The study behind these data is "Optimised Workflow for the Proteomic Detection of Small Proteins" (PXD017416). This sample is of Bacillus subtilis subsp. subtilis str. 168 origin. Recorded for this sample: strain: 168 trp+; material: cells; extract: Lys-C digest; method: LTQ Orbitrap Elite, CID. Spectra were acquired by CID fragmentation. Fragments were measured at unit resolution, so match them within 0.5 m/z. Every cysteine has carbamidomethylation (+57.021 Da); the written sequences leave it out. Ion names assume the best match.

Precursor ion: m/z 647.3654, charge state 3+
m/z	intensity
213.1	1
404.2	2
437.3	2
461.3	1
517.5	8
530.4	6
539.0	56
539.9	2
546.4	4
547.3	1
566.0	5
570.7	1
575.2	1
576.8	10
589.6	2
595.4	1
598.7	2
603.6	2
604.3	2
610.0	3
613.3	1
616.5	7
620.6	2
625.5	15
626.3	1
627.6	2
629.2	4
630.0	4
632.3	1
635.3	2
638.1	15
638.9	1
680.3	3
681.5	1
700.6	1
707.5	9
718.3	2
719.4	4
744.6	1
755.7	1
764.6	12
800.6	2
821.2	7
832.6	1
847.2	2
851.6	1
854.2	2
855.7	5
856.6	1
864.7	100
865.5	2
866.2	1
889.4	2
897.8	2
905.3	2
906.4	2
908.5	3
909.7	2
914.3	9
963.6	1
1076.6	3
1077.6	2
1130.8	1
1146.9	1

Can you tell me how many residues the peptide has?
18 residues.

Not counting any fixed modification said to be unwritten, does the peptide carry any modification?
No, none to report.

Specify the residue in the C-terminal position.
K, that is, lysine.

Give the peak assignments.
546.4 y5 | 547.3 y5 iso1 | 566.0 y10++ | 576.8 y16+++ | 610.0 y17+++ | 707.5 y13++ | 764.6 y14++ | 821.2 y15++ | 864.7 y16++ | 914.3 y17++

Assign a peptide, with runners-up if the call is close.
IVSINPADKEEVVGRVSK 0.99

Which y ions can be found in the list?
y5, y10, y13, y14, y15, y16 and y17.